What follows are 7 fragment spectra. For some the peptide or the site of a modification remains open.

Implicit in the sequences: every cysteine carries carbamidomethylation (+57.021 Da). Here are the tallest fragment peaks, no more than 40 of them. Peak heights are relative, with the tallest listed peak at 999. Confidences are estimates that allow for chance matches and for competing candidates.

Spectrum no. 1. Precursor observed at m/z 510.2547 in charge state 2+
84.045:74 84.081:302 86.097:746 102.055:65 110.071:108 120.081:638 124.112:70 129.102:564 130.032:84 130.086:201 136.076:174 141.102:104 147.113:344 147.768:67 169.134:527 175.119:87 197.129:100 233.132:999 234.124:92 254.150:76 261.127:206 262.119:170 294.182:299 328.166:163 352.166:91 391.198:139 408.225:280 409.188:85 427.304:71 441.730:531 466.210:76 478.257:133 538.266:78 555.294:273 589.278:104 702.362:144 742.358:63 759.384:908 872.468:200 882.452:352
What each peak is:
| m/z | ion |
|---|---|
| 84.081 | immonium K-NH3 |
| 86.097 | immonium L/I |
| 120.081 | immonium F |
| 129.102 | y1-H2O |
| 130.086 | y1-NH3 |
| 147.113 | y1 |
| 197.129 | b2-CH4SO |
| 233.132 | a2 |
| 234.124 | int. FN-CO |
| 254.150 | b3-CH4SO |
| 261.127 | b2 |
| 262.119 | int. FN |
| 294.182 | y2 |
| 352.166 | int. GFF |
| 391.198 | y3-NH3 |
| 408.225 | y3 |
| 409.188 | int. FFN |
| 466.210 | int. GFFN |
| 478.257 | parent-CH4SO²⁺ |
| 538.266 | y4-NH3 |
| 555.294 | y4 |
| 702.362 | y5 |
| 742.358 | y6-NH3 |
| 759.384 | y6 |
| 872.468 | y7 |
Proposed peptide: M[Oxidation]LGFFNFK, probability 0.99
Mass error: +0.2 ppm
Neutral mass: 1018.495 Da

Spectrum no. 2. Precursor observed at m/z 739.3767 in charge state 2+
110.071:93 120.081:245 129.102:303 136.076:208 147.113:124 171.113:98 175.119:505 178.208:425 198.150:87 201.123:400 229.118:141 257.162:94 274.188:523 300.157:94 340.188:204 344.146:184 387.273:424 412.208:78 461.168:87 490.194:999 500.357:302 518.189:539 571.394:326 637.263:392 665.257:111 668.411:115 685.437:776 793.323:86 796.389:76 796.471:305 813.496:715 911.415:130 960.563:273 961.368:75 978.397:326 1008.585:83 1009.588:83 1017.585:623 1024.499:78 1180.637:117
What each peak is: nothing assigned
Proposed peptide: no peptide assigned
Neutral mass: 1476.739 Da

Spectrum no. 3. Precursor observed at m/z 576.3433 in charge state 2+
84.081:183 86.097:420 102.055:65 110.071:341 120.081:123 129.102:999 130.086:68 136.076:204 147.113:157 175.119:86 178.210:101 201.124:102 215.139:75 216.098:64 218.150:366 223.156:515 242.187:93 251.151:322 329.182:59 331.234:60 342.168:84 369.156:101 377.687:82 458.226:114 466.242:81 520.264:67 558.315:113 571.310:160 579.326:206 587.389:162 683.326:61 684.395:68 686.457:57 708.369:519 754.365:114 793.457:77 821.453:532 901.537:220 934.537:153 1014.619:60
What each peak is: nothing assigned
Proposed peptide: no confident match
Neutral mass: 1150.672 Da

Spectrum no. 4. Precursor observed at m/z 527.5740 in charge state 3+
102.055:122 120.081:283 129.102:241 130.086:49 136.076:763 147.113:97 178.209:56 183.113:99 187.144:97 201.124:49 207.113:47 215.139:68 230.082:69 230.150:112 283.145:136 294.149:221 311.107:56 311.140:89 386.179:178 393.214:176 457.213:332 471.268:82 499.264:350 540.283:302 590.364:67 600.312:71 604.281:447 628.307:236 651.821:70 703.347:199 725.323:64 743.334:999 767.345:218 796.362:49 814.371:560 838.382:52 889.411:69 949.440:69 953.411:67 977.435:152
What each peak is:
| m/z | ion |
|---|---|
| 102.055 | immonium E |
| 120.081 | immonium F |
| 129.102 | y1-H2O |
| 130.086 | y1-NH3 |
| 147.113 | y1 |
| 230.150 | y2-CH4SO |
| 283.145 | int. YF-CO |
| 294.149 | y2 |
| 311.107 | int. YM[Oxidation] |
| 311.140 | int. YF |
| 386.179 | b3 |
| 393.214 | y3-CH4SO |
| 457.213 | y3 |
| 471.268 | a4 |
| 499.264 | b4 |
| 540.283 | y4-CH4SO |
| 600.312 | a5 |
| 604.281 | y4 |
| 628.307 | b5 |
| 703.347 | y5-CH4SO |
| 725.323 | b6-H2O |
| 743.334 | b6 |
| 767.345 | y5 |
| 796.362 | b7-H2O |
| 814.371 | b7 |
| 838.382 | y6 |
| 889.411 | y7-CH4SO |
| 949.440 | a8 |
| 953.411 | y7 |
| 977.435 | b8 |
Proposed peptide: NRDLEDAYFYM[Oxidation]K, probability 0.99
Mass error: +1.6 ppm
Neutral mass: 1579.700 Da

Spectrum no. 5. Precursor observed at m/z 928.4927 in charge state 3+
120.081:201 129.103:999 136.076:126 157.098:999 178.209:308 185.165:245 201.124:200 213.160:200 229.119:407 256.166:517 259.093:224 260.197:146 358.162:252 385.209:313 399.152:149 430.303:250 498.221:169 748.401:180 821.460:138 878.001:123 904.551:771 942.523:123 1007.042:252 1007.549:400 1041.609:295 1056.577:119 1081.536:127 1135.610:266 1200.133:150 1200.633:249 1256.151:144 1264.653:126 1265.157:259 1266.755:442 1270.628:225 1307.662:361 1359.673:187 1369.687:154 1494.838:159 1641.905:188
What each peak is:
| m/z | ion |
|---|---|
| 120.081 | immonium F |
| 129.103 | y1-H2O |
| 136.076 | immonium Y |
| 260.197 | y2 |
| 358.162 | int. VEE |
| 430.303 | y4 |
| 821.460 | y14²⁺ |
| 878.001 | y15²⁺ |
| 904.551 | y8 |
| 942.523 | y16²⁺ |
| 1007.042 | y17²⁺ |
| 1007.549 | y17²⁺ M+1 |
| 1041.609 | y9 |
| 1056.577 | y18²⁺ |
| 1135.610 | y20²⁺ |
| 1200.133 | y21²⁺ |
| 1200.633 | y21²⁺ M+1 |
| 1256.151 | y22-NH3²⁺ |
| 1264.653 | y22²⁺ |
| 1265.157 | y22²⁺ M+1 |
| 1266.755 | y11 |
| 1270.628 | b11-H2O |
| 1494.838 | y13 |
| 1641.905 | y14 |
Proposed peptide: [Acetyl]-IVEEGTVEEIFNNPKHPYTIGLLK at M+1, probability 0.99
Neutral mass: 2782.456 Da (M+1 peak)

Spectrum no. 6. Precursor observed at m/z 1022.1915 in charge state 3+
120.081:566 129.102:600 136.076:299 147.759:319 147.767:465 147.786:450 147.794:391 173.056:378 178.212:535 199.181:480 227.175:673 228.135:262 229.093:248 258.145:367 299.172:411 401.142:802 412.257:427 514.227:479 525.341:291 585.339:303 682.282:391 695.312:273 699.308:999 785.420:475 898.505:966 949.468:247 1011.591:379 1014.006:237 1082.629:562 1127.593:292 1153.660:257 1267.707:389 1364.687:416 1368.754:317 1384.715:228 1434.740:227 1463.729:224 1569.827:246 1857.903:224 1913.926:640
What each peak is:
| m/z | ion |
|---|---|
| 120.081 | immonium F |
| 129.102 | y1-H2O |
| 136.076 | immonium Y |
| 173.056 | int. GD |
| 199.181 | int. II-CO |
| 227.175 | int. II |
| 228.135 | int. NL |
| 299.172 | int. LNA |
| 412.257 | int. LNAI |
| 585.339 | y4 |
| 785.420 | y6 |
| 898.505 | y7 |
| 1011.591 | y8 |
| 1014.006 | y19²⁺ |
| 1082.629 | y9 |
| 1153.660 | y10 |
| 1267.707 | y11 |
| 1368.754 | y12 |
| 1569.827 | y14 |
| 1913.926 | y18 |
Proposed peptide: [Acetyl]-EN[Deamidated]NLNAIIIIGGDDSNTNAAILAEYFKK, probability 0.60 or [Acetyl]-ENN[Deamidated]LNAIIIIGGDDSNTNAAILAEYFKK, probability 0.40
The fragments leave the site open.
Neutral mass: 3063.553 Da

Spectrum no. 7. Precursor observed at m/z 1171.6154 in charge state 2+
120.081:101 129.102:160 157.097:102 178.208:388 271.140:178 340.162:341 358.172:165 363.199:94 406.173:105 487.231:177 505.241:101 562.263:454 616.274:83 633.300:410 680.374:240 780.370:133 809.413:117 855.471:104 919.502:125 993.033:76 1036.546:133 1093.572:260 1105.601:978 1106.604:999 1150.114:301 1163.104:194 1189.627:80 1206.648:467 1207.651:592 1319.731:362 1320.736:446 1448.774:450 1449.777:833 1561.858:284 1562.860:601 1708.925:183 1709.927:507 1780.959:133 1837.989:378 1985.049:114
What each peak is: nothing assigned
Proposed peptide: no peptide assigned
Neutral mass: 2341.216 Da

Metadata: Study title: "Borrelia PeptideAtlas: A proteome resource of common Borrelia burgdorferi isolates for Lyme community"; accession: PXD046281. Biological source: Borreliella burgdorferi.